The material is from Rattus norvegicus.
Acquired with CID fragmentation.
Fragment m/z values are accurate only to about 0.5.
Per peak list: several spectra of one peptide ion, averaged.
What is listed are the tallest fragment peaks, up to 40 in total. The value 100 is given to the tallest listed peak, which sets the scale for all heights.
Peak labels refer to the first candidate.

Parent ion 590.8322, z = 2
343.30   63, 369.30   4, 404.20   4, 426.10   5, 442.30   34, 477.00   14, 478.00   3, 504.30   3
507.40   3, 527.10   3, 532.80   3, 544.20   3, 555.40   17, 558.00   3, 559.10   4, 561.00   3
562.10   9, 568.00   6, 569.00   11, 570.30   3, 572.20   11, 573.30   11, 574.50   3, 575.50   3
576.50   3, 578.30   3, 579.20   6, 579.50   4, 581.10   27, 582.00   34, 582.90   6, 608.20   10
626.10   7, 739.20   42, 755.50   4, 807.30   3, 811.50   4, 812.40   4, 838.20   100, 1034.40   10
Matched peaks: 343.30 (y3+), 442.30 (y4+), 555.40 (y5+), 755.50 (y7+), 426.10 (b4+), 626.10 (b6+), 739.20 (b7+), 838.20 (b8+), 1034.40 (b10+), 608.20 (b6-H2O+), 582.00 (prec-H2O++)
Call: Q[Gln->pyro-Glu]DAQSLLVPVK
Reliability: confident
PTMs: cyclisation to pyroglutamate on Q1
Elemental formula: C53H89N13O17
Monoisotopic mass: 1179.6499 Da
Bond coverage: 5 of 10
Protein match: Alpha-aminoadipic semialdehyde synthase, mitochondrial (Aass, A2VCW9)
Organism: Rattus norvegicus
Order taken from the database: Q1-Q4, S5-L6, P9-V10